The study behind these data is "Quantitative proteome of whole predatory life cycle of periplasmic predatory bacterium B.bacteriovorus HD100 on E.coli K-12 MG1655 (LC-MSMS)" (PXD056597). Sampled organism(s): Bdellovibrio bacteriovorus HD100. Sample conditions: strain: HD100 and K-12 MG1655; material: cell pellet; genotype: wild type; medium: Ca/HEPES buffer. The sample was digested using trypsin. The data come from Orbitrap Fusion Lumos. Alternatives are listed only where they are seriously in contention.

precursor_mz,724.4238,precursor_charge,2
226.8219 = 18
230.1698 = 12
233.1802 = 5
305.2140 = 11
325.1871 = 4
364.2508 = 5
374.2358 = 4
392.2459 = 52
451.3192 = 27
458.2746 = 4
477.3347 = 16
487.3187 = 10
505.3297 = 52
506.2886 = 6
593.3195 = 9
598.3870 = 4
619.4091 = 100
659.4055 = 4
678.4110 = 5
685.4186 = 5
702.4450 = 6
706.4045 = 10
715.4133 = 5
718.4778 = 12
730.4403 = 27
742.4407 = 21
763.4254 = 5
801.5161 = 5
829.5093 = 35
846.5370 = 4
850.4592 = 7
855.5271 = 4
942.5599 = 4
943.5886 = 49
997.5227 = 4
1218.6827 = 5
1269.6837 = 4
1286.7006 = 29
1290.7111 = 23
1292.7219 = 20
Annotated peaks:
451.3192,y(1)
598.3870,y(2)
685.4186,y(3)
742.4407,y(4)
855.5271,y(5)
942.5599,y(6)
392.2459,b(1)
506.2886,b(2)
593.3195,b(3)
706.4045,b(4)
763.4254,b(5)
850.4592,b(6)
997.5227,b(7)
364.2508,a(1)
678.4110,a(4)
715.4133,precursor-H2O++
305.2140,whole tag
Interpretation: [TMTpro]-SNSIGSFK[TMTpro]
Reliability: almost certain
Mods: a TMTpro tag on the N-terminus and a TMTpro tag on K8
Chemical formula: C52[13C]14H108N12[15N]4O19
Precursor mass error: +0.2 ppm
Backbone bonds with an ion: 7 of 7
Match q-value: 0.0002
From protein: Putative glutamate--cysteine ligase 2 (Bd2263, Q6MKW4)
Precursor neutral mass: 1446.833 Da
Residues the ladder does not order: none
Probably co-isolated: [TMTpro]-SIPGAVPAK[TMTpro], 2+, precursor 724.46. Ions: b(2) 505.3297, y(3) 619.4091, b(4) 659.4055, y(4) 718.4778, b(5) 730.4403, b(6) 829.5093, y(6) 846.5370, y(7) 943.5886